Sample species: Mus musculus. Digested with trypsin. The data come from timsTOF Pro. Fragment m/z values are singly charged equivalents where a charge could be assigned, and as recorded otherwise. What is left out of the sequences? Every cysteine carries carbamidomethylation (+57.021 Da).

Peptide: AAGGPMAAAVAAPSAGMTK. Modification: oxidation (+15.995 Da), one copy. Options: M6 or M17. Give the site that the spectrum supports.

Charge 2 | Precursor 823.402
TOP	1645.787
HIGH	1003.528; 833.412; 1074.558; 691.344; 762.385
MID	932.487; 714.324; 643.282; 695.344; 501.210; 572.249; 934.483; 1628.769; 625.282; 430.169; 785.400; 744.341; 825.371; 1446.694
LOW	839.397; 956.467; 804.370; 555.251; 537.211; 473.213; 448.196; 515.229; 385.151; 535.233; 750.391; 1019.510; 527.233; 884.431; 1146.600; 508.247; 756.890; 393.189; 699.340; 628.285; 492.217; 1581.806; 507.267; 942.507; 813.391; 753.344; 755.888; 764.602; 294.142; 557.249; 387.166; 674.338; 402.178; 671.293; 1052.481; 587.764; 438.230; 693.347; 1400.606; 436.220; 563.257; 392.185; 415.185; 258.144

It sits on M6: AAGGPM[Oxidation]AAAVAAPSAGMTK. Ion(s) y9 at 833.412, y11 at 1003.528 and y12 at 1074.558: match for M6, no match for M17.

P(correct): 99%
Identified fragments: y11 (1003.53), y9 (833.41), y12 (1074.56), y7 (691.34), y8 (762.39), y10 (932.49), b9 (714.32), b8 (643.28), y15++ (695.34), b6 (501.21), b7 (572.25), b8-H2O (625.28), a10 (785.40), y16 (1446.69), b11 (884.43), b7-CH4SO (508.25), y5 (507.27), b10 (813.39), int PM[Oxidation]AA (387.17), y4 (436.22)